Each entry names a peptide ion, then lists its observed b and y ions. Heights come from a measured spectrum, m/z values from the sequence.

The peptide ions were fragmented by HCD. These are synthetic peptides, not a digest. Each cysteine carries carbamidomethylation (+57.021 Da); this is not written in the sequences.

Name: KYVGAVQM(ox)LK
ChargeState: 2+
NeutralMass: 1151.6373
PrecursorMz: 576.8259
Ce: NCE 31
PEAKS
m/z 861.486 intensiteit 999 [y8]
m/z 762.418 intensiteit 859 [y7]
m/z 1024.550 intensiteit 569 [y9]
m/z 292.166 intensiteit 266 [b2]
m/z 391.234 intensiteit 192 [b3]
m/z 634.359 intensiteit 169 [y5]
m/z 535.291 intensiteit 146 [y4]
m/z 147.113 intensiteit 127 [y1]
m/z 705.396 intensiteit 122 [y6]
m/z 407.232 intensiteit 117 [y3]
m/z 618.361 intensiteit 80 [b6]
m/z 519.293 intensiteit 76 [b5]
m/z 746.420 intensiteit 72 [b7]
m/z 260.197 intensiteit 62 [y2]
m/z 893.455 intensiteit 60 [b8]
m/z 1006.539 intensiteit 52 [b9]
m/z 447.231 intensiteit 45 [b8^2]
m/z 448.255 intensiteit 32 [b4]
m/z 373.713 intensiteit 17 [b7^2]
//

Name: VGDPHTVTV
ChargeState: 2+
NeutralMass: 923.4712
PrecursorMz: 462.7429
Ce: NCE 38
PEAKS
m/z 219.134 intensiteit 999 [y2]
m/z 118.086 intensiteit 670 [y1]
m/z 653.362 intensiteit 661 [y6]
m/z 607.283 intensiteit 471 [b6]
m/z 157.097 intensiteit 451 [b2]
m/z 110.071 intensiteit 329 [H immonium]
m/z 272.124 intensiteit 262 [b3]
m/z 506.236 intensiteit 210 [b5]
m/z 556.309 intensiteit 199 [y5]
m/z 304.145 intensiteit 101 [b6^2]
m/z 706.352 intensiteit 91 [b7]
m/z 807.400 intensiteit 74 [b8]
m/z 253.622 intensiteit 65 [b5^2]
m/z 825.410 intensiteit 49 [y8]
m/z 369.177 intensiteit 35 [b4]
m/z 419.250 intensiteit 26 [y4]
m/z 404.203 intensiteit 14 [b8^2]
//

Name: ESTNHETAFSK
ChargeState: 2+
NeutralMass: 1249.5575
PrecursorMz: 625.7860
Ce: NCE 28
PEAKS
m/z 561.265 intensiteit 999 [y10^2]
m/z 234.145 intensiteit 738 [y2]
m/z 517.749 intensiteit 699 [y9^2]
m/z 682.341 intensiteit 594 [y6]
m/z 381.213 intensiteit 500 [y3]
m/z 1017.427 intensiteit 455 [b9]
m/z 819.400 intensiteit 439 [y7]
m/z 147.113 intensiteit 320 [y1]
//

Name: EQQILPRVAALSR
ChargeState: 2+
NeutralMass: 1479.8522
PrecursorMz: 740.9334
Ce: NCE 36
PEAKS
m/z 175.119 intensiteit 999 [y1]
m/z 676.412 intensiteit 792 [y12^2]
m/z 386.167 intensiteit 727 [b3]
m/z 258.108 intensiteit 410 [b2]
m/z 435.269 intensiteit 268 [y8^2]
m/z 499.251 intensiteit 253 [b4]
m/z 1306.748 intensiteit 200 [b12]
m/z 1106.632 intensiteit 188 [b10]
m/z 616.378 intensiteit 164 [y6]
m/z 517.309 intensiteit 152 [y5]
m/z 548.353 intensiteit 143 [y10^2]
m/z 982.616 intensiteit 133 [y9]
//